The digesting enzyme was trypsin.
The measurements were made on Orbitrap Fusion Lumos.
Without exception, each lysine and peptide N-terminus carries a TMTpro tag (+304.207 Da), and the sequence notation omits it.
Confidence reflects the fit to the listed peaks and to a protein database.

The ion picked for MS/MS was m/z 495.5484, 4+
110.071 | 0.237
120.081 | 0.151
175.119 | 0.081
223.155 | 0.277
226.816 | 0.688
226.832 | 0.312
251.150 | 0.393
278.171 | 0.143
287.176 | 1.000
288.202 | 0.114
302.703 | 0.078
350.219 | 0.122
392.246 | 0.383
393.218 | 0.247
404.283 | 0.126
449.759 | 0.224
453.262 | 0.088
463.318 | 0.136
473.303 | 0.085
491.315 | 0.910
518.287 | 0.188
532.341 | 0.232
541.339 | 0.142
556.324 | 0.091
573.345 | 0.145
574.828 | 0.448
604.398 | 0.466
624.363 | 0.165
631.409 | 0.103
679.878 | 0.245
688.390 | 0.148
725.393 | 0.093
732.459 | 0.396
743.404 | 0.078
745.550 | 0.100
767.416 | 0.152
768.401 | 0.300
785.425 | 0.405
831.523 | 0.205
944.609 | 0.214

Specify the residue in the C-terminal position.
The residue is arginine (R).

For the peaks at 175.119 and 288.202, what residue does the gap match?
That is a gap of 113.083, so it matches leucine or isoleucine (L/I) (residue mass 113.084).

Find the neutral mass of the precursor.
From (m/z − 1.00728) × 4 we get 1978.164 Da.

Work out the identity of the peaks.
y1 (175.119); y2 (288.202); y4 (573.345); y4²⁺ (287.176); y6 (785.425); y6²⁺ (393.218); y7²⁺ (449.759); y8²⁺ (518.287); y9²⁺ (574.828); y10²⁺ (624.363); y11²⁺ (688.390); b1 (392.246); b2 (491.315); b3 (604.398); b4 (732.459); b5 (831.523); b6 (944.609); b7²⁺ (541.339); y4-NH3 (556.324); y4-H2O²⁺ (278.171); y6-H2O (767.416); y6-NH3 (768.401); y11-NH3²⁺ (679.878); b2-H2O (473.303); a2 (463.318); int LH-CO (223.155); int LH (251.150); int VLH (350.219); Imm-H (110.071)

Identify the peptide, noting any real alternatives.
SVLQVLHIPDERLR (prob. 99%)

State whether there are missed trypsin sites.
1, located after R12.

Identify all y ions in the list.
y1, y2, y4, y6, y7, y8, y9, y10 and y11.

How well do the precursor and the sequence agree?
The calculated value is m/z 495.5485, and the resulting error is -0.2 ppm.

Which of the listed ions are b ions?
b1, b2, b3, b4, b5, b6 and b7.